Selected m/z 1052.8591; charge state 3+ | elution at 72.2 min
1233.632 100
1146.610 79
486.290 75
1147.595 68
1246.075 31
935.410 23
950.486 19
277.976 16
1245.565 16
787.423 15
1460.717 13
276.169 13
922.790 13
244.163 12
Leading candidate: VFKPVDITMMENYQNISPVYSVDPLEK (possible)
Fragment ions: 276.169 internal-FK; 486.290 y4; 787.423 y7; 950.486 y8; 1146.610 y10; 1233.632 y11

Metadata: The biological source of the sample is Saccharomyces cerevisiae. Recorded for this sample: strain: BY4741; material: cells; genotype: MAK3-protein A tagged; treatment: bait Mak3p (NatC); extract: IgG affinity purification of translating ribosomes (sel-TRAP). The digesting enzyme was trypsin. MS2 spectra: HCD, acquired on Q Exactive.